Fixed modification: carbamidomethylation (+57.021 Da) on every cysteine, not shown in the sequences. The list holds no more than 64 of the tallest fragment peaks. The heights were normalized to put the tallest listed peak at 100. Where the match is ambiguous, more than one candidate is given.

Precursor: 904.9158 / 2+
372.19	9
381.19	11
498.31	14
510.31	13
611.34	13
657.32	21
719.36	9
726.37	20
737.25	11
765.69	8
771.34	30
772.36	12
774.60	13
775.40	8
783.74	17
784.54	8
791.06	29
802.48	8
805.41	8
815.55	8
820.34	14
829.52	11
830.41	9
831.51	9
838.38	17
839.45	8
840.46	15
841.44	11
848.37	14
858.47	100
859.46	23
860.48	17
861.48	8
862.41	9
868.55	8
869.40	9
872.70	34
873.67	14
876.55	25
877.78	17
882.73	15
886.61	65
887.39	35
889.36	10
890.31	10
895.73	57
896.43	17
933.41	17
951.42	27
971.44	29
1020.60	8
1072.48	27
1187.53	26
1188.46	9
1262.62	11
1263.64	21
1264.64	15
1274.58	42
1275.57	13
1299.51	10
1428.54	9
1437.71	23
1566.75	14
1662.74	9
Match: IEEYSDTLSNFESFK
How sure: secure
Mods: none; Formula: C81H117N17O30; Mass error: +1.0 ppm; Bond coverage: 13 of 14; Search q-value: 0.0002; Peptide ends: one end was not made by the enzyme; Order not shown by the fragments: S13-F14
Interpreted peaks:
381.19 → y3
510.31 → y4
657.32 → y5
771.34 → y6
858.47 → y7
971.44 → y8
1072.48 → y9
1187.53 → y10
1274.58 → y11
1437.71 → y12
1566.75 → y13
848.37 → y14^2
372.19 → b3
737.25 → b6
838.38 → b7
951.42 → b8
1299.51 → b11
1428.54 → b12
1662.74 → b14
820.34 → b7-H2O
933.41 → b8-H2O
719.36 → b6-H2O or y12^2
895.73 → precursor-H2O^2
772.36 → y6 13C
839.45 → b7 13C
859.46 → y7 13C
1188.46 → y10 13C
1275.57 → y11 13C

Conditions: Which instrument and fragmentation? Orbitrap Fusion ETD and CID. Low-resolution MS/MS; allow 0.5 m/z on fragment masses. Source: synthetic peptides.